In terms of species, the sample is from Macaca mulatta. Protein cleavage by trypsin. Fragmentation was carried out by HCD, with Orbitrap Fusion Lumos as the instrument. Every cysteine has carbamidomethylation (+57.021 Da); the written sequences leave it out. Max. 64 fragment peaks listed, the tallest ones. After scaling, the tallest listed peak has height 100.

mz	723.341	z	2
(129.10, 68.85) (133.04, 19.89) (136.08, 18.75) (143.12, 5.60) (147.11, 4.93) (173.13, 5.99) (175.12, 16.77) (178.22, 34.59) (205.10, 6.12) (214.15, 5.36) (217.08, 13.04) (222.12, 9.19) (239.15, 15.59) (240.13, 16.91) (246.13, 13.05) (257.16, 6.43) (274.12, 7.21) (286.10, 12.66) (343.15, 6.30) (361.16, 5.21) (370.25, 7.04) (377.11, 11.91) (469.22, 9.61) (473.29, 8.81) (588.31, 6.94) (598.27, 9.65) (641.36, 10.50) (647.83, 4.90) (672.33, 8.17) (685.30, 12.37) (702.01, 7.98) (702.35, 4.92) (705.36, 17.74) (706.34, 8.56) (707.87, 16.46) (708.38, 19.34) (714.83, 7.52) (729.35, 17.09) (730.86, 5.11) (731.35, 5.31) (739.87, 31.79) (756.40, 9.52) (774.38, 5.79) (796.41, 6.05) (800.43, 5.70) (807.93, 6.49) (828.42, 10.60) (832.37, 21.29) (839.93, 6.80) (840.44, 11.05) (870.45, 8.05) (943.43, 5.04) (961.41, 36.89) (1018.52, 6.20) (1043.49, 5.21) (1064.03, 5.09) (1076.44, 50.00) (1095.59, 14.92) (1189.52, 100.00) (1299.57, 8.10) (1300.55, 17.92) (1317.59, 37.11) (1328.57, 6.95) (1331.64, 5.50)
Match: KQLDEFSEYMR (prob. 99%)
Elemental formula: C63H96N16O21S; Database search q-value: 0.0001
Peak annotations: 136.08: immonium Y, 175.12: y1, 217.08: internal SE, 239.15: b2-H2O, 240.13: b2-NH3, 257.16: b2, 370.25: b3, 469.22: y3, 598.27: y4, 685.30: y5, 714.83: parent-NH3++, 832.37: y6, 961.41: y7, 1076.44: y8, 1189.52: y9, 1299.57: y10-H2O, 1300.55: y10-NH3, 1317.59: y10